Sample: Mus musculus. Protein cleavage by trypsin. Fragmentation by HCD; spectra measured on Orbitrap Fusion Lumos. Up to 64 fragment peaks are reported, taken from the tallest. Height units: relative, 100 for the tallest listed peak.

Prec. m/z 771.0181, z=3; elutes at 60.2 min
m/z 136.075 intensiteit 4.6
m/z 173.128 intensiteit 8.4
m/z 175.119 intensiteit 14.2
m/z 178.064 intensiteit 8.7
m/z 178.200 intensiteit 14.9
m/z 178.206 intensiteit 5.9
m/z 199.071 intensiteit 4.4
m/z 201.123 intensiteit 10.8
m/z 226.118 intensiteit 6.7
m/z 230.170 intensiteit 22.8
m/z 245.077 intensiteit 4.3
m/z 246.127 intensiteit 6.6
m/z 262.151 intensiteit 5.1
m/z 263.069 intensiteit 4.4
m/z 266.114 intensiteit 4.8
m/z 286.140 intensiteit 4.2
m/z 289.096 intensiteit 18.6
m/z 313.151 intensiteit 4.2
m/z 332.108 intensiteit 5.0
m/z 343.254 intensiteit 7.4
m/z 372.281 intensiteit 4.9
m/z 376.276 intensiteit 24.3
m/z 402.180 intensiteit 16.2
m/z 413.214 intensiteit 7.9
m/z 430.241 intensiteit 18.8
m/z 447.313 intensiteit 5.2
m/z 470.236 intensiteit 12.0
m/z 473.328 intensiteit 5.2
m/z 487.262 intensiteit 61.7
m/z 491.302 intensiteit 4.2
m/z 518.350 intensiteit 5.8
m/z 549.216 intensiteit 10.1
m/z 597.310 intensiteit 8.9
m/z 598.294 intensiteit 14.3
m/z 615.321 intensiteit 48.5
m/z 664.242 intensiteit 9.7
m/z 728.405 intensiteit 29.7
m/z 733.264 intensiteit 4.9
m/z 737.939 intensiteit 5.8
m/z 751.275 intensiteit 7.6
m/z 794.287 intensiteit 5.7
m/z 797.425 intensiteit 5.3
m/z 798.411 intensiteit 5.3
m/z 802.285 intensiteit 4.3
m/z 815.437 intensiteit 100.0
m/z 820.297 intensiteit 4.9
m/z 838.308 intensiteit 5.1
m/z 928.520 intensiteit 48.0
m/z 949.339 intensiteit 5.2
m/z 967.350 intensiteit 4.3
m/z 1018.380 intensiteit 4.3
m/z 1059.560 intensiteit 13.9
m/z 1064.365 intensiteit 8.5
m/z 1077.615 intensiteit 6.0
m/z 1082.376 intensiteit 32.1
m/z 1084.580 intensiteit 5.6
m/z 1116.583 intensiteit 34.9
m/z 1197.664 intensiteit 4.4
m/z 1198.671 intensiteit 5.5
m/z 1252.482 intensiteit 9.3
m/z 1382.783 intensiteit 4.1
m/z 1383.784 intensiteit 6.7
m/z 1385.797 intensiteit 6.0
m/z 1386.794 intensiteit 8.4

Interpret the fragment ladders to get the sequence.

Since the precursor at m/z 771.0181 has charge 3+, its neutral mass is 2310.032 Da.

y series, C-terminal residue first, counted from water plus a proton (19.018):
y1 175.119: +156.101 = R
y2 262.151: +87.032 = S
y4 430.241: +168.090 = a gap (could be A + P, in either order)
y5 487.262: +57.021 = G
y6 615.321: +128.059 = Q
y7 728.405: +113.084 = L/I
y8 815.437: +87.032 = S
y9 928.520: +113.083 = L/I
y10 1059.560: +131.040 = M
y11 1116.583: +57.023 = G
From the last y ion to the intact peptide (MH+): 1194.46 = unidentified residues

Take a proton (1.007) as the start and read the b series from the N-terminus:
b2 289.096: +288.089 = a gap (could be C(+57.02) + Q, in either order)
b3 402.180: +113.084 = L/I
b4 549.216: +147.036 = M(+15.99)
b5 664.242: +115.026 = D
b6 751.275: +87.033 = S
b7 838.308: +87.033 = S
b8 967.350: +129.042 = E
b9 1082.376: +115.026 = D
b11 1252.482: +170.106 = a gap (could be A + V, or G + L/I, in either order)

Across the two ladders, b 1082.376 to the complement of y 1116.583: 113.09 = L/I

Combined: (288.089 Da)LM(ox)DSSEDLGMLSLQG(168.090 Da)SR. These steps give only the mass of each gap. Each L may be isoleucine.

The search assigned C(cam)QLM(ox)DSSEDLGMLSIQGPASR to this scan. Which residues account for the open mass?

288.089 = C(cam)Q (calculated 288.089)
168.090 = PA (calculated 168.090)
Whole peptide: calculated 2310.029 Da, measured 2310.032.

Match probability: 99%
Fragment annotation: [(815.437, "y(8)"), (487.262, "y(5)"), (615.321, "y(6)"), (928.520, "y(9)"), (1116.583, "y(11)"), (1082.376, "b(9)"), (728.405, "y(7)"), (430.241, "y(4)"), (289.096, "b(2)"), (402.180, "b(3)"), (598.294, "y(6)-NH3"), (175.119, "y(1)"), (1059.560, "y(10)"), (470.236, "y(5)-NH3"), (201.123, "LS internal"), (549.216, "b(4)"), (664.242, "b(5)"), (1252.482, "b(11)"), (597.310, "y(6)-H2O"), (1064.365, "b(9)-H2O"), (173.128, "LS-CO internal"), (413.214, "y(4)-NH3"), (751.275, "b(6)"), (226.118, "GPA internal"), (797.425, "y(8)-H2O"), (798.411, "y(8)-NH3"), (949.339, "b(8)-H2O"), (262.151, "y(2)"), (838.308, "b(7)"), (332.108, "SED internal"), (820.297, "b(7)-H2O"), (733.264, "b(6)-H2O"), (263.069, "M(ox)D internal"), (245.077, "ED internal"), (1018.380, "b(9)-CH4SO"), (967.350, "b(8)"), (286.140, "DLG internal"), (313.151, "GPAS internal")]